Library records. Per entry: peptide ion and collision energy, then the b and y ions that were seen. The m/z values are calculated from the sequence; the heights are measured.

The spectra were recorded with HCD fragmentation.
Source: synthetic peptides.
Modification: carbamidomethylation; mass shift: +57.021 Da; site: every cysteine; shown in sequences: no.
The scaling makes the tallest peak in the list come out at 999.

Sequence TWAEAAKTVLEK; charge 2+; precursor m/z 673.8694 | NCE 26
147.113: 250 y1+, 276.155: 125 y2+, 288.134: 874 b2+, 359.171: 250 b3+, 530.306: 500 y10++, 589.356: 125 y5+
623.346: 250 y11++, 717.451: 125 y6+, 788.488: 250 y7+, 859.525: 375 y8+, 988.567: 375 y9+, 1059.604: 999 y10+

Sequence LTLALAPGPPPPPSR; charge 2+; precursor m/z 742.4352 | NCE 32
215.139: 30 b2+, 328.223: 30 b3+, 374.211: 70 y7++, 399.260: 120 b4+, 451.248: 60 y9++, 456.257: 20 y4+
486.767: 40 y10++, 512.344: 30 b5+, 553.309: 40 y5+, 583.381: 30 b6+, 650.362: 40 y6+, 747.415: 80 y7+
804.436: 50 y8+, 901.489: 999 y9+, 972.526: 180 y10+, 1085.610: 60 y11+, 1156.647: 30 y12+

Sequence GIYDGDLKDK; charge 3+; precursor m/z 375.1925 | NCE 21
147.113: 30 y1+, 171.113: 120 b2+, 252.163: 60 y4++, 262.140: 30 y2+, 338.187: 90 y6++, 390.235: 30 y3+
395.701: 130 y7++, 477.232: 999 y8++, 503.319: 50 y4+, 618.346: 20 y5+, 675.367: 240 y6+, 790.394: 170 y7+

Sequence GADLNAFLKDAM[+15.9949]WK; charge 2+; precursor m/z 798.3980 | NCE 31
129.066: 130 b2+, 147.113: 360 y1+, 244.093: 999 b3+, 333.192: 360 y2+, 357.177: 170 b4+, 471.220: 110 b5+
480.228: 180 y3+, 527.773: 60 y8++, 542.257: 250 b6+, 551.265: 340 y4+, 563.292: 120 y9++, 666.292: 430 y5+
676.855: 420 y11++, 689.325: 100 b7+, 734.369: 260 y12++, 794.387: 450 y6+, 802.409: 120 b8+, 907.471: 519 y7+
1045.531: 190 b10+, 1054.539: 639 y8+, 1116.568: 60 b11+, 1125.576: 460 y9+, 1239.619: 440 y10+, 1263.604: 110 b12+
1352.703: 50 y11+

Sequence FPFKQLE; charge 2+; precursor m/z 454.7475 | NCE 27
148.060: 120 y1+, 245.128: 90 b2+, 261.145: 40 y2+, 381.221: 999 b6++, 389.203: 30 y3+, 517.298: 100 y4+
520.292: 10 b4+, 648.350: 40 b5+, 664.366: 260 y5+, 761.434: 290 b6+

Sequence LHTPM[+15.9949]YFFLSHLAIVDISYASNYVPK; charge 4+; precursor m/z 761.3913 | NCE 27
147.113: 60 y1+, 244.166: 819 y2+, 251.150: 229 b2+, 343.234: 108 y3+, 352.198: 229 b3+, 389.708: 24 y7++
453.713: 24 b7++, 464.225: 24 b11+++, 471.240: 84 y8++, 506.297: 36 y4+, 514.756: 36 y9++, 527.247: 12 b8++
596.286: 24 b5+, 620.340: 108 y5+, 695.834: 24 b11++, 701.364: 96 b18+++, 707.372: 554 y6+, 752.376: 132 b12++
759.349: 24 b6+, 778.409: 626 y7+, 779.398: 385 b20+++, 787.895: 409 b13++, 844.437: 530 b14++, 893.971: 301 b15++
895.478: 144 y16++, 900.777: 72 b23+++, 906.418: 24 b7+, 941.473: 361 y8+, 951.485: 999 b16++, 1008.027: 205 b17++
1028.505: 325 y9+, 1051.543: 265 b18++, 1069.070: 24 y19++, 1133.074: 36 b19++, 1141.589: 24 y10+, 1168.593: 24 b20++
1253.602: 24 b10+, 1256.616: 24 y11+, 1269.130: 36 b22++, 1350.662: 24 b23++